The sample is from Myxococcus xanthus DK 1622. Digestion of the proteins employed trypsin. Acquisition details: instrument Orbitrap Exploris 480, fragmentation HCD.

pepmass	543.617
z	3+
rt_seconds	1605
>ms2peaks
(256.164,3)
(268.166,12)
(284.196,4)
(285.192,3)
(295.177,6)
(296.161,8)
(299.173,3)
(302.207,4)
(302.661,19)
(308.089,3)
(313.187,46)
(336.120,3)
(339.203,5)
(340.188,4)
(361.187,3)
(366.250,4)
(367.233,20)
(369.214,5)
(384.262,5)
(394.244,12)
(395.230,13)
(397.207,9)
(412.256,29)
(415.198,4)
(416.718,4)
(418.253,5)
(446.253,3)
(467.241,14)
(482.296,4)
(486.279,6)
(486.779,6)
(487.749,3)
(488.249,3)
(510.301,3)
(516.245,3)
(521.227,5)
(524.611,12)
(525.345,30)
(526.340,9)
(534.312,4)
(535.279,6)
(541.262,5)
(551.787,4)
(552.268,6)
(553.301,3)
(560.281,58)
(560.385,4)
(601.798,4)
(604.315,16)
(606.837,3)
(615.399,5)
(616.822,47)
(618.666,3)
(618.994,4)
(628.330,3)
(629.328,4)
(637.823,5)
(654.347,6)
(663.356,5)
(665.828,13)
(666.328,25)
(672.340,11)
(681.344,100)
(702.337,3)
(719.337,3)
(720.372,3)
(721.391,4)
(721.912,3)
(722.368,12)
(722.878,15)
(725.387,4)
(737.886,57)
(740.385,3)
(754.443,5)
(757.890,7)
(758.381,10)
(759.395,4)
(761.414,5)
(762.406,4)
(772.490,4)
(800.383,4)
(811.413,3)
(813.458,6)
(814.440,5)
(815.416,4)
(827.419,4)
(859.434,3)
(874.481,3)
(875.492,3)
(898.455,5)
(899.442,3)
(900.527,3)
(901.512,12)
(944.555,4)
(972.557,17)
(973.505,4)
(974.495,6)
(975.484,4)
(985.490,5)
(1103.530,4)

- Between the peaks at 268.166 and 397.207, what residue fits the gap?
  Peak-to-peak difference 129.041; matches glutamate (E), residue mass 129.043.

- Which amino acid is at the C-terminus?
  R, arginine.

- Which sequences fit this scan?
  GPIEIWTIDGESRR
Posterior probability: 99%

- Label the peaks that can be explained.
  b3: 268.166
y5++: 302.661
int PIE: 340.188
a4: 369.214
b4: 397.207
y7++: 416.718
y3: 418.253
y8++: 467.241
int WTID: 516.245
y13+++: 524.611
y9++: 560.281
y5: 604.315
y10++: 616.822
y11-H2O++: 672.340
y11++: 681.344
y6: 719.337
y12++: 737.886